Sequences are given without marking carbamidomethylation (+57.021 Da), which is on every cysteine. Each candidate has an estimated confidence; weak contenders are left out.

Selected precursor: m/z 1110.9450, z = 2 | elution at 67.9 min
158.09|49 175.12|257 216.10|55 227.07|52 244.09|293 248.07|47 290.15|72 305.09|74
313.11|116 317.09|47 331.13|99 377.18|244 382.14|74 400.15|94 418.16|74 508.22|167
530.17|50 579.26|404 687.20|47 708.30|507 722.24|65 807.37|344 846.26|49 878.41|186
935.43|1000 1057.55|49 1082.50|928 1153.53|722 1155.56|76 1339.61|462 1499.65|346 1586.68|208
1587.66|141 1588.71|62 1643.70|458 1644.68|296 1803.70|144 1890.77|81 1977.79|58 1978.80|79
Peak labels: y1-NH3+ 158.09, y1+ 175.12, a2+ 216.10, b2-NH3+ 227.07, b2+ 244.09, int SC 248.07, y2+ 290.15, int SCG 305.09, b3-H2O+ 313.11, b3+ 331.13, y3+ 377.18, b4-H2O+ 400.15, b4+ 418.16, y4+ 508.22, y5+ 579.26, y6+ 708.30, b7+ 722.24, y7+ 807.37, y8+ 878.41, y9+ 935.43, y10+ 1082.50, y11+ 1153.53, y12+ 1339.61, y13+ 1499.65, y14+ 1586.68, y15+ 1643.70, y17+ 1890.77, y18+ 1977.79, y18+ isotope 1978.80
Sequence: DQSSCGSCWAFGAVEAMSDR - secure
Molecular formula: C89H133N27O34S3
Intensity explained: 88%
Backbone bonds with an ion: 18 of 19
Neutral mass: 2219.875 Da

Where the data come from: Enzymatic digestion was performed using trypsin. How were the ions fragmented? By HCD.